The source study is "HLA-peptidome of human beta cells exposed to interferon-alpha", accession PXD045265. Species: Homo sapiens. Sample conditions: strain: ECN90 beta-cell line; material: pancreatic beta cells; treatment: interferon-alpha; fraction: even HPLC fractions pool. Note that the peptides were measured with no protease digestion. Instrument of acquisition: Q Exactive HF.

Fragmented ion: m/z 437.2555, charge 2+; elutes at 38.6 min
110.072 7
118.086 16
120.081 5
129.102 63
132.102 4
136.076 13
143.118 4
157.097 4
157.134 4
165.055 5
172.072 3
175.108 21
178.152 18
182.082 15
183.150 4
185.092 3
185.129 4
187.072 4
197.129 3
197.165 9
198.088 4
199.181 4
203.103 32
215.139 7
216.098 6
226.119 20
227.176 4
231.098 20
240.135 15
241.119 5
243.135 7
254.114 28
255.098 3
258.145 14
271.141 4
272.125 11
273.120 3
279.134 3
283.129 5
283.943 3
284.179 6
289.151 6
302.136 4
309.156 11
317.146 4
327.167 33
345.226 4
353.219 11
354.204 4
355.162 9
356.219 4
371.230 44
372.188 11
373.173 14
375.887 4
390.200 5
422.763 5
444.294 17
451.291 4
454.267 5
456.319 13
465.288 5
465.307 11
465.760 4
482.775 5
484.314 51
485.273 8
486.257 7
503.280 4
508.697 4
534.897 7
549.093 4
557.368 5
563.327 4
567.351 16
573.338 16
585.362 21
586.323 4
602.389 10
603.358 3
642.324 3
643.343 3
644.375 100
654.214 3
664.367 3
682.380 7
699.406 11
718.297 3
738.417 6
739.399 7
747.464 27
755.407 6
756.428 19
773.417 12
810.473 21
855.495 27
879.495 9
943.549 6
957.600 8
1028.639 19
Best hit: KEIITNGV
P(correct): 99%
Close rivals: n/a
Formula: C38H68N10O13 | Theoretical neutral mass: 872.4967 Da | Explained intensity: 33% | Bond coverage: 6 of 7 | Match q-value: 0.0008 | Protein's organism: Homo sapiens
Fragment ions: 118.086 = y1, 157.097 = y2-H2O, 175.108 = y2, 240.135 = b2-H2O, 241.119 = b2-NH3, 258.145 = b2, 271.141 = y3-H2O, 272.125 = y3-NH3, 273.120 = int TNG, 284.179 = b5-H2O++, 289.151 = y3, 353.219 = b3-H2O, 354.204 = b3-NH3, 356.219 = int EII, 371.230 = b3, 372.188 = y4-H2O, 373.173 = y4-NH3, 390.200 = y4, 456.319 = a4, 484.314 = b4, 485.273 = y5-H2O, 486.257 = y5-NH3, 503.280 = y5, 557.368 = a5, 567.351 = b5-H2O, 585.362 = b5, 682.380 = b6-NH3, 699.406 = b6, 738.417 = b7-H2O, 739.399 = b7-NH3, 756.428 = b7
Probable co-eluting peptide: TEAEVRGL (2+), giving 132.102 = y1, 231.098 = b2, 302.136 = b3, 345.226 = y3, 444.294 = y4, 573.338 = y5, 644.375 = y6, 773.417 = y7